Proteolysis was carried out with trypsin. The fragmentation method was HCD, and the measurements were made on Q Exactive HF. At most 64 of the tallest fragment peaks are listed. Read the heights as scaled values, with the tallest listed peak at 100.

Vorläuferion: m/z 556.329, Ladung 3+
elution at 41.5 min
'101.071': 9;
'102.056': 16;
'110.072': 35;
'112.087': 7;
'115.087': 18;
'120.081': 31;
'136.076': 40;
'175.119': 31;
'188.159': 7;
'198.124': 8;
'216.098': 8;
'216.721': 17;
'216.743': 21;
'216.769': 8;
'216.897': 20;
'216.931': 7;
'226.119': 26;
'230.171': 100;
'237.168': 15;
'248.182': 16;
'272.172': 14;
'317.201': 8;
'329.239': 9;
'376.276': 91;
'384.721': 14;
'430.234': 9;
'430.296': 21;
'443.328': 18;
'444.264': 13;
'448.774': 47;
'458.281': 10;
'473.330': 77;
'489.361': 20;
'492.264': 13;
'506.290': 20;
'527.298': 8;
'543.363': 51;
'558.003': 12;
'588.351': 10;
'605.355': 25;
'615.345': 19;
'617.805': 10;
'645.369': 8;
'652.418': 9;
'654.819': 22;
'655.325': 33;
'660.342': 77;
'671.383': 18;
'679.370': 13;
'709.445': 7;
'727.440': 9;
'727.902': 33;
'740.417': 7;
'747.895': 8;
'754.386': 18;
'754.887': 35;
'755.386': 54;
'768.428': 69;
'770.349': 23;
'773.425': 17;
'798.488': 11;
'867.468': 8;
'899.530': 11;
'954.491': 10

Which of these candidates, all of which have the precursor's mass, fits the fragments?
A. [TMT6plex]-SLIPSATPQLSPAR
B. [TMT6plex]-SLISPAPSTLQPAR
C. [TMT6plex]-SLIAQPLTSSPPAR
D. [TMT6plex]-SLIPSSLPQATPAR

Answer: A
Number of matched b and y ions: 10 for A, 4 for B, 4 for C and 5 for D.

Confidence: 99%
Annotated peaks:
m/z 101.071: immonium Q
m/z 112.087: immonium R-17
m/z 175.119: y1
m/z 230.171: cleaved tag
m/z 272.172: y5^2
m/z 317.201: b1
m/z 384.721: y7^2
m/z 430.234: y4
m/z 543.363: b3
m/z 671.383: y6
m/z 709.445: b5-18
m/z 768.428: y7
m/z 798.488: b6
m/z 899.530: b7